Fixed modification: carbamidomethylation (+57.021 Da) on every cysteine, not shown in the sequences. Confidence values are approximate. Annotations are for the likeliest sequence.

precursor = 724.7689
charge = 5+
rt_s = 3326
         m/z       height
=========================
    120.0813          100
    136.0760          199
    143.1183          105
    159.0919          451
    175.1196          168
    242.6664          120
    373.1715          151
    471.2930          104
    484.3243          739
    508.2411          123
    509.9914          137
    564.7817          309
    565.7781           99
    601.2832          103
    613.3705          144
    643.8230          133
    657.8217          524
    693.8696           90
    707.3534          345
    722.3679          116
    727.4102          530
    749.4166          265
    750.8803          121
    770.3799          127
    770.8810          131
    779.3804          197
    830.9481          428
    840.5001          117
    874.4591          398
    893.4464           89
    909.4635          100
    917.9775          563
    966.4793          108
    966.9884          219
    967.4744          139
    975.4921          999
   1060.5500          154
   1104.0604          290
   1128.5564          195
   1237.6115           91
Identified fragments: 136.08 -> immonium Y; 159.09 -> immonium W; 175.12 -> y_1; 242.67 -> y_4^2; 373.17 -> int(SGLD); 484.32 -> y_4; 508.24 -> b_9^2; 564.78 -> b_10^2; 613.37 -> y_5; 657.82 -> b_11^2; 707.35 -> b_12^2; 727.41 -> y_6; 749.42 -> y_12^2; 750.88 -> b_13^2; 770.38 -> b_14-H2O^2; 770.88 -> b_14-H2O^2 iso1; 779.38 -> b_14^2; 830.95 -> y_13^2; 840.50 -> y_7; 874.46 -> y_14^2; 893.45 -> b_16^2; 909.46 -> y_15-NH3^2; 917.98 -> y_15^2; 966.48 -> y_16-H2O^2; 966.99 -> y_16-NH3^2; 975.49 -> y_16^2; 1060.55 -> y_18^2; 1104.06 -> y_19^2; 1128.56 -> b_10
Peptide call: VHM(ox)KDVMSALWVSGLDSSYLREQMLNEPLVR [55%]; VHMKDVM(ox)SALWVSGLDSSYLREQMLNEPLVR [45%]
The peaks do not settle the modification site.
Protein match: Gigaxonin (GAN, Q9H2C0) | Observed mass: 3618.808 Da

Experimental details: The specimen is from Homo sapiens. Digestion: trypsin. The fragments were produced by HCD.